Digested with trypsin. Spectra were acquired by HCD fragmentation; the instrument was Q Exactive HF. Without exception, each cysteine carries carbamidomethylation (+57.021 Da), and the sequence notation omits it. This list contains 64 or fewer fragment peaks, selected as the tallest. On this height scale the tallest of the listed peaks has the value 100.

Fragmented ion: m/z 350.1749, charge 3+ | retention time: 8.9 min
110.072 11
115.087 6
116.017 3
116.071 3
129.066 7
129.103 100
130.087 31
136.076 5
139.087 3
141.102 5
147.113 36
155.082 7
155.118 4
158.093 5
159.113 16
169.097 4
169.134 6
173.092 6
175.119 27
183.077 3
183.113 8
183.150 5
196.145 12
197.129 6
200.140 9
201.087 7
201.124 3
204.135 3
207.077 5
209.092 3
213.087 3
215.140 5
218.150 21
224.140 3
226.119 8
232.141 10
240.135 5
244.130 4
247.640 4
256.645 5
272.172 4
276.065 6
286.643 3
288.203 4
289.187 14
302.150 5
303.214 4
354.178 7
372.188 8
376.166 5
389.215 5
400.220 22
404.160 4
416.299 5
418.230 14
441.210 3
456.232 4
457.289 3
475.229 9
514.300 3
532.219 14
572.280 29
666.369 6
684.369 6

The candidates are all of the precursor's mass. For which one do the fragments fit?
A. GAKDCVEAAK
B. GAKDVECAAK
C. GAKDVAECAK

Which one? A, GAKDCVEAAK. b and y ions matched in the spectrum: 7 for A, 5 for B and 4 for C.

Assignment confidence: firm, 99%
Identified fragments: 129.066 is b2, 129.103 is y1-H2O, 130.087 is y1-NH3, 147.113 is y1, 200.140 is y2-H2O, 201.124 is y2-NH3, 218.150 is y2, 240.135 is b3-NH3, 289.187 is y3, 354.178 is b4-H2O, 372.188 is b4, 400.220 is y4-H2O, 404.160 is internal KDC, 418.230 is y4, 532.219 is b5